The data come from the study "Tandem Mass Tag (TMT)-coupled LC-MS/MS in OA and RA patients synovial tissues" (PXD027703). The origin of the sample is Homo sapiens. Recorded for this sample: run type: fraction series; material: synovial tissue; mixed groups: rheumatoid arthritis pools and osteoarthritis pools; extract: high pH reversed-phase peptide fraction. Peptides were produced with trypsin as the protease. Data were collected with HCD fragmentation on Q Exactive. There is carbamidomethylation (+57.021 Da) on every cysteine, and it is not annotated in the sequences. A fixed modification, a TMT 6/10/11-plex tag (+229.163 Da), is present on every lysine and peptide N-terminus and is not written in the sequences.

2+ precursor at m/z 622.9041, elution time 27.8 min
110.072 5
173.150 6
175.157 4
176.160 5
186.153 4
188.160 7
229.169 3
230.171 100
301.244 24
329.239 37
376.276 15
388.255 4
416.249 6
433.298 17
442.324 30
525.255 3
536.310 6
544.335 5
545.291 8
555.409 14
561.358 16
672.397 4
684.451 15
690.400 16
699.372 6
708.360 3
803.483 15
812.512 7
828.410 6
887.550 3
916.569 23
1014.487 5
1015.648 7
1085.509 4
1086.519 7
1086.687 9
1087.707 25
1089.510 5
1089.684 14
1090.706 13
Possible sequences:
#1 VLLEQGK (99%)
Molecular formula: C51[13C]8H103N11[15N]2O15; Theoretical neutral mass: 1243.7906 Da; Explained intensity: 66%; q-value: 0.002; From protein: Citrate synthase, mitochondrial (CS, O75390); Organism: Homo sapiens; Peptide ends: one end was not made by the enzyme
Marked peaks:
y1: 376.276
y2: 433.298
y3: 561.358
y4: 690.400
y5: 803.483
y6: 916.569
b1: 329.239
b2: 442.324
b3: 555.409
b4: 684.451
b5: 812.512
y3-NH3: 544.335
a1: 301.244
cleaved tag: 230.171